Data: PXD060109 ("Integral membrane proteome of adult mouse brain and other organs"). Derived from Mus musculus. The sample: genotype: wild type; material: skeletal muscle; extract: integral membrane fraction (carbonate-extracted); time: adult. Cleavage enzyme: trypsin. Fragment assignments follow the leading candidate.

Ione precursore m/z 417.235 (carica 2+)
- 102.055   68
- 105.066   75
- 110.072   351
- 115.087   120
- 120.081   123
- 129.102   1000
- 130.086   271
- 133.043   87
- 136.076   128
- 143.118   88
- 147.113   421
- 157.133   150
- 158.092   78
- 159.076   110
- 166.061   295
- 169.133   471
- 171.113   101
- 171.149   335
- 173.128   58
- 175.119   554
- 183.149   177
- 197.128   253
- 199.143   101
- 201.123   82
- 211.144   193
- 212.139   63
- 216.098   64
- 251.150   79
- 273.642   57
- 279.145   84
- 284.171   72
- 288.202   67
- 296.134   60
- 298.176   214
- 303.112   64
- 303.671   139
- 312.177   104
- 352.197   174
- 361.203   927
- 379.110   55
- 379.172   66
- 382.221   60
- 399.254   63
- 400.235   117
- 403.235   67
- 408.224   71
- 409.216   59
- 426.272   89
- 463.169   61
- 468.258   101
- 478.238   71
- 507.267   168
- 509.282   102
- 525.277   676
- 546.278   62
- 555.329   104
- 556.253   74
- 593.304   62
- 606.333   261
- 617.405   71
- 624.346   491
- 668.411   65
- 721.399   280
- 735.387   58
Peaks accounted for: no assignments
Sequence: no peptide assigned
Neutral mass: 832.455 Da